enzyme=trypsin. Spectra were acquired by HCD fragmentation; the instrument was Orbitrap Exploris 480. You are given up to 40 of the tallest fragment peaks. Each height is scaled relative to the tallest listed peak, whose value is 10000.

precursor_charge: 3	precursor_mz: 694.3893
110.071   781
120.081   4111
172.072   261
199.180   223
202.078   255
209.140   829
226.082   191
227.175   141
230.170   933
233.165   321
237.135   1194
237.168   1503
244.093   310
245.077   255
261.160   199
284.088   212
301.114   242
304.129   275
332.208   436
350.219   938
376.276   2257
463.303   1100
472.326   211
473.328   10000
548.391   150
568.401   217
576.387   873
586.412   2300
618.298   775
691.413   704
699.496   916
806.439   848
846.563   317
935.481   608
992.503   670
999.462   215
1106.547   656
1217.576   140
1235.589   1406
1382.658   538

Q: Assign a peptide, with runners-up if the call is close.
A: HVILLDDEGNEFILPK[+229.1629] - 99%

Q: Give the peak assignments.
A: 376.276 is y1, 473.328 is y2, 237.168 is y2++, 586.412 is y3, 699.496 is y4, 846.563 is y5, 237.135 is b2, 350.219 is b3, 463.303 is b4, 576.387 is b5, 691.413 is b6, 806.439 is b7, 935.481 is b8, 992.503 is b9, 1106.547 is b10, 1235.589 is b11, 618.298 is b11++, 1382.658 is b12, 568.401 is y3-H2O, 332.208 is b3-H2O, 1217.576 is b11-H2O, 209.140 is a2, 548.391 is a5, 172.072 is internal GN, 199.180 is internal IL-CO, 226.082 is internal NE-H2O, 227.175 is internal IL, 233.165 is internal FI-CO, 244.093 is internal NE, 245.077 is internal DE, 261.160 is internal FI, 301.114 is internal EGN, 110.071 is imm. H, 120.081 is imm. F, 230.170 is whole tag

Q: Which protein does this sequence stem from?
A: Transcription termination/antitermination protein NusA (nusA, A0A1Z3W725, Chryseobacterium indologenes), residues 152 to 167 (other genes whose proteins hold it: 1).

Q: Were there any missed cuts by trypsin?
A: Missed sites: 0.